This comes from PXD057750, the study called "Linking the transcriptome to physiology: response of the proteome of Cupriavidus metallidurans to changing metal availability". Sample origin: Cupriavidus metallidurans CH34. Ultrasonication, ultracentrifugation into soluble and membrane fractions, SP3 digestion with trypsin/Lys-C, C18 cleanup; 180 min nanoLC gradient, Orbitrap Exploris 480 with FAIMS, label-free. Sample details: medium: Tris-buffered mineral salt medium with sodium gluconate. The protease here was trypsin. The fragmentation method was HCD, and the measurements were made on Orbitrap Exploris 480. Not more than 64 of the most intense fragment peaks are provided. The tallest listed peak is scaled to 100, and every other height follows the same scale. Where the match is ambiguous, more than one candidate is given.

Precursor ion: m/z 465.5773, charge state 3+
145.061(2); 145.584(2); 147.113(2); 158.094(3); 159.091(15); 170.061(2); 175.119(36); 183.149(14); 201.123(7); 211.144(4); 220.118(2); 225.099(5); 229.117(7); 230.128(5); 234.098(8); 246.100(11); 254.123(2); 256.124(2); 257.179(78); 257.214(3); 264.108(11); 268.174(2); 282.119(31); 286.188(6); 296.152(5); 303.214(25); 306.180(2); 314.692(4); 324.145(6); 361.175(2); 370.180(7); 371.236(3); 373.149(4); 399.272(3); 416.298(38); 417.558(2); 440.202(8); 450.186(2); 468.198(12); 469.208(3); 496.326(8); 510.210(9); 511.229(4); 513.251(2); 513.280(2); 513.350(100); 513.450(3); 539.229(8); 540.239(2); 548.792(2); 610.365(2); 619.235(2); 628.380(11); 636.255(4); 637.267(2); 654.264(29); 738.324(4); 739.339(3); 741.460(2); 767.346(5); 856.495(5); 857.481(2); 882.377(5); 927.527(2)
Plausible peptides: {"GSHWADLDPLKR": "confident"}
Modified residues: none
Formula: C62H95N19O18
Explained intensity: 86%
Bonds covered: 10 of 11
Protein match: 2-oxoglutarate dehydrogenase E1 component (sucA, Q1LLP7)
Residues: 105-116
Species: Cupriavidus metallidurans
Termini: one end was not made by the enzyme
Stretches of unproven order: G1-S2
What each peak is: 513.35 is y(4); 257.18 is y(4)++; 416.30 is y(3); 175.12 is y(1); 282.12 is b(3); 654.26 is b(6); 303.21 is y(2); 159.09 is imm(W); 183.15 is int(PL-CO); 468.20 is b(4); 264.11 is b(3)-H2O; 628.38 is y(5); 510.21 is int(HWAD); 440.20 is a(4); 496.33 is y(4)-NH3; 201.12 is int(DL-CO); 229.12 is int(DL); 324.15 is int(HW); 286.19 is y(2)-NH3; 856.50 is y(7); 296.15 is int(HW-CO); 225.10 is int(SH); 882.38 is b(8); 767.35 is b(7); 314.69 is y(5)++; 211.14 is int(PL); 636.26 is b(6)-H2O; 373.15 is int(WAD); 158.09 is y(1)-NH3; 371.24 is y(6)++; 399.27 is y(3)-NH3; 927.53 is y(8); 145.06 is b(2); 610.37 is y(5)-H2O; 450.19 is b(4)-H2O; 548.79 is y(9)-NH3++; 306.18 is y(5)-NH3++; 741.46 is y(6); 254.12 is a(3); 417.56 is y(10)+++